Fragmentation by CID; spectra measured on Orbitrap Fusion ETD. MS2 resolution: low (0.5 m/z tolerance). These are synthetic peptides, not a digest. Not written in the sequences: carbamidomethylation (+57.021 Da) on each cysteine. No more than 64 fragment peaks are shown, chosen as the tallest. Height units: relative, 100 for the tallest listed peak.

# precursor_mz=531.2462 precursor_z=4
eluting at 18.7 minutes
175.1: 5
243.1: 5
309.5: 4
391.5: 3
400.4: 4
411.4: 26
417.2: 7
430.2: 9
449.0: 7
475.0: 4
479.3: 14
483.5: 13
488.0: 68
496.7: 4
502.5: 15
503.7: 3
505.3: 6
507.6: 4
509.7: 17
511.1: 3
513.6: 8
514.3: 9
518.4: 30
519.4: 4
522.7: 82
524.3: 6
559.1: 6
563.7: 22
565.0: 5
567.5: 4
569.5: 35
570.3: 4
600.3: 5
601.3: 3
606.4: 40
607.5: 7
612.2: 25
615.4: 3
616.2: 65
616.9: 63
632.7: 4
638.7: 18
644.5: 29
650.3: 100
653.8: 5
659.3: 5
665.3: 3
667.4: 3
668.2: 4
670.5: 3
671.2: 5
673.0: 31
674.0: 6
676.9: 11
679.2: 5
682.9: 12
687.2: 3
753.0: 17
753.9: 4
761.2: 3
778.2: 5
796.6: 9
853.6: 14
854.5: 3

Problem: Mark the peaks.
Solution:
ion	m/z
y4	430.2
y9++	524.3
y11++	616.2
y11+++	411.4
y12++	673.0
y13++	753.0
y13+++	502.5
y14++	796.6
y15++	853.6
y15+++	569.5
y16+++	612.2
b2	175.1
b4	417.2
b5-NH3	514.3
y17+++ or y6-H2O	650.3

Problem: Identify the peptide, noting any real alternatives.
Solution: SSNQNSCLPSHELTHPGEK (confident, 99%)

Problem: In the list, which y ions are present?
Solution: y4, y9, y11, y12, y13, y14, y15 and y16.

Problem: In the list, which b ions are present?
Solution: b2 and b4.

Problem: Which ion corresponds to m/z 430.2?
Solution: The peak at m/z 430.2 belongs to y4, i.e. the last 4 residues (PGEK), charge 1+.